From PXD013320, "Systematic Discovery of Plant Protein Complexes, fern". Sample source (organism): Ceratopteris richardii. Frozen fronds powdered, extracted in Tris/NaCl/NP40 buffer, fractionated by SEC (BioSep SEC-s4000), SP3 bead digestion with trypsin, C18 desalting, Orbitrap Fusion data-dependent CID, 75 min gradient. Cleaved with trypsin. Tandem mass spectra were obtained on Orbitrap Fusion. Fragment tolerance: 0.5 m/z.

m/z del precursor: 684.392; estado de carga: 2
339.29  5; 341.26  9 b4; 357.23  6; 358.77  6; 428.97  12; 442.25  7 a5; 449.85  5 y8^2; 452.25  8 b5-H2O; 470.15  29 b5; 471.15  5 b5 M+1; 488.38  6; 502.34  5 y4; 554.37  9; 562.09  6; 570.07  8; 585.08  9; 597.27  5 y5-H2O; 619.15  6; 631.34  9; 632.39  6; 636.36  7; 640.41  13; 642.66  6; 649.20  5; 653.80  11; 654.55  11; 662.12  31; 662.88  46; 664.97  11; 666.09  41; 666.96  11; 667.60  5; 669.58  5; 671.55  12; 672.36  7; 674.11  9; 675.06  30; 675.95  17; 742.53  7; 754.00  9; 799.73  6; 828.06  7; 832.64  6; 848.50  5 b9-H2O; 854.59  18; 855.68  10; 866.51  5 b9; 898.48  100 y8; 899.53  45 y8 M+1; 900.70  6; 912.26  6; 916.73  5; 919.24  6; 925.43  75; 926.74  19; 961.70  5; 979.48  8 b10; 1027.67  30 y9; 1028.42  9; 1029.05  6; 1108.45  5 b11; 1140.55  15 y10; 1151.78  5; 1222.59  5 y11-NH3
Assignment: AGVLEPEGLIEIK (high, 99%)
PTMs: none; Formula: C62H106N14O20; Theoretical neutral mass: 1366.7708 Da; Bond coverage: 6 of 12; Neutral mass: 1366.769 Da; Residues whose order the peaks leave open: A1-V3, P6-L9, I12-K13